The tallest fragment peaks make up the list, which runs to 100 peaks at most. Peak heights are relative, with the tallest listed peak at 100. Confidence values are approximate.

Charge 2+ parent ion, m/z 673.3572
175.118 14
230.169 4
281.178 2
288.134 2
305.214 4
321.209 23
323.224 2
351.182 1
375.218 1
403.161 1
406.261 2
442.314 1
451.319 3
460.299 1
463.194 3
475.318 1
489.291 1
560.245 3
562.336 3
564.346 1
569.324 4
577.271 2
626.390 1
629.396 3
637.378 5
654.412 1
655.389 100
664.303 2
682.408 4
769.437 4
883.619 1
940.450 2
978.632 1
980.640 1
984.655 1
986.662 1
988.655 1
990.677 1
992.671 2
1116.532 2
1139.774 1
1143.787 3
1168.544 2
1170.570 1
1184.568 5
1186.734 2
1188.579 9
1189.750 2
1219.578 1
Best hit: [TMTpro]-TYISPW[Trp->Kynurenin]DR
Confidence: very likely
Also possible: none
Mods: a TMTpro tag on the N-terminus and oxidation to kynurenine on W6
Precursor error: -0.0 ppm
Matched intensity: 19%
Backbone bonds with an ion: 5 of 7
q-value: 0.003
From protein: Myozenin-1 (Myoz1, Q9JK37)
Residues: 180-187
Observed mass: 1344.700 Da
Order taken from the database: P5-D7
Peaks accounted for: [(175.118, "y1"), (305.214, "tag ion"), (406.261, "b1"), (463.194, "y3-NH3"), (560.245, "y4-NH3"), (569.324, "b2"), (577.271, "y4"), (654.412, "a3"), (664.303, "y5"), (682.408, "b3"), (769.437, "b4"), (940.450, "y7")]

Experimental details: The sample derives from Mus musculus. Sample details: strain: C57BL/6J; genotype: wild type; mixed in run: ages 6, 15, 24 and 30 months. Protein digestion was performed with trypsin. Recorded on Orbitrap Fusion Lumos.